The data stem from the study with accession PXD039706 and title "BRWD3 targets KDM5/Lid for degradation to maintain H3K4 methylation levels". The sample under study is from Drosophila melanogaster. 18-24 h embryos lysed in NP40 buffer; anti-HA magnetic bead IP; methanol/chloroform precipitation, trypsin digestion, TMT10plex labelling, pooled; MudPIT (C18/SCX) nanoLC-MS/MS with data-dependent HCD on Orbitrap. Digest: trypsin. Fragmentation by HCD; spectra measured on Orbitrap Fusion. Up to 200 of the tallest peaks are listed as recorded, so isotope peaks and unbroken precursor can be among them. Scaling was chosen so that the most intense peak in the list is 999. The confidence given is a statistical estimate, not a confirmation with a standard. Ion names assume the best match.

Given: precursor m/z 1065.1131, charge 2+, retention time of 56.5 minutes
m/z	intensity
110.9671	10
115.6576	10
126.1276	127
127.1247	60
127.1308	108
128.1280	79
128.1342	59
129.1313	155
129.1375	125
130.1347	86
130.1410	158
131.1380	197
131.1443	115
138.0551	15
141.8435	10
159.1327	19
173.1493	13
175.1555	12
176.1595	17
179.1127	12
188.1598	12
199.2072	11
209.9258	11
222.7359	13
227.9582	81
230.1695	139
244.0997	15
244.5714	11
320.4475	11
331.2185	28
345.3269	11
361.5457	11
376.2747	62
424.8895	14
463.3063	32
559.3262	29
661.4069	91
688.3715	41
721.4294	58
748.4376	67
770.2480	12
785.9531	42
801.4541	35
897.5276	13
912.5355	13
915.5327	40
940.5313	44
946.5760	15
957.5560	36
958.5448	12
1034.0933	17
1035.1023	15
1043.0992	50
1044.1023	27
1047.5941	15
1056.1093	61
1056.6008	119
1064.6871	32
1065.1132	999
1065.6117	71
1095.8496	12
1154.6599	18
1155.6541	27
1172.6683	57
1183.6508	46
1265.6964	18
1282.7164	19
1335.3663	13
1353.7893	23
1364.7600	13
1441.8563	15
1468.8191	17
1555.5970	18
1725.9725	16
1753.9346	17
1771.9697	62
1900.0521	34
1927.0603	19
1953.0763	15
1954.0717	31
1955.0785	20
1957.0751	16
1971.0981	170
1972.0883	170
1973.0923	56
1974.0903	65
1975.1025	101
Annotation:
reporter ion 126.1276
reporter ion 127.1247
reporter ion 127.1308
reporter ion 128.1280
reporter ion 128.1342
reporter ion 129.1313
reporter ion 129.1375
reporter ion 130.1347
reporter ion 130.1410
reporter ion 131.1380
reporter ion 131.1443
tag ion 230.1695
b1 331.2185
y1 376.2747
y2 463.3063
b3 559.3262
y4 661.4069
b4 688.3715
y11++ 721.4294
y5 748.4376
y12++ 785.9531
b5 801.4541
b6-NH3 940.5313
y7 946.5760
b6 957.5560
precursor-H2O++ 1056.1093
precursor-NH3++ 1056.6008
precursor++ 1065.1132
precursor++ isotope 1065.6117
y9-H2O 1154.6599
y9-NH3 1155.6541
y9 1172.6683
b8 1183.6508
b9-NH3 1265.6964
b9 1282.7164
b10-NH3 1364.7600
y11 1441.8563
b11 1468.8191
b14 1753.9346
Call: [TMT6plex]-TVEELRPEVVSPTSK[TMT6plex]
ID confidence: 0.99
Calculated mass: 2128.2145 Da
Share of listed intensity explained: 71%
Source protein: Small ribosomal subunit protein RACK1 (Rack1, O18640)
Position in protein: 267-281
Protein's organism: Drosophila melanogaster
Observed mass: 2128.212 Da